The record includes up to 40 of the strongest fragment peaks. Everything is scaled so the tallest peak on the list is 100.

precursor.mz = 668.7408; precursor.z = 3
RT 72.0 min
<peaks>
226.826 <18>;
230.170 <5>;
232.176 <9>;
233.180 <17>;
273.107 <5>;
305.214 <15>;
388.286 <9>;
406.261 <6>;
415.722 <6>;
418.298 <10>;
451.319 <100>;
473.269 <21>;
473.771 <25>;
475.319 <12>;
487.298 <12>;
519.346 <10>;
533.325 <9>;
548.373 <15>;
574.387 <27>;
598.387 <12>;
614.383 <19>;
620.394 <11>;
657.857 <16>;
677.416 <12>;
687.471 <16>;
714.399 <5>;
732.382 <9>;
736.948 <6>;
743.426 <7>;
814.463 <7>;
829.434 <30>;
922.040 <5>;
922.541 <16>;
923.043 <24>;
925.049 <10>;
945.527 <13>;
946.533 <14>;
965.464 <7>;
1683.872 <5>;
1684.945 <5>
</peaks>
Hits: {"[TMTpro]-LDNPILK[TMTpro]DVNVR": 0.85}
Modifications: a TMTpro tag on the N-terminus and a TMTpro tag on K7
Share of listed intensity explained: 8%
Bond coverage: 3 of 11
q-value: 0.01
Observed mass: 2003.201 Da
Order not fixed by the main ion series: N3-D8, V9-R12
Fragment matches: 305.214 tag ion; 418.298 b1; 487.298 y4; 533.325 b2
Likely co-fragmented peptide: [TMTpro]-IGVLTSGGDAPGMNAAIR (3+, m/z 668.70): 475.319 b2; 574.387 b3; 687.471 b4; 732.382 y7; 829.434 y8

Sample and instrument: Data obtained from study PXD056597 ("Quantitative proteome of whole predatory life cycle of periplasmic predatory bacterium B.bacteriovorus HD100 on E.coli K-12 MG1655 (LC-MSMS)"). The sample was prepared from Bdellovibrio bacteriovorus HD100. Conditions of this sample: strain: HD100 and K-12 MG1655; material: cell pellet; genotype: wild type; medium: Ca/HEPES buffer. Enzyme: trypsin. Instrument of acquisition: Orbitrap Fusion Lumos.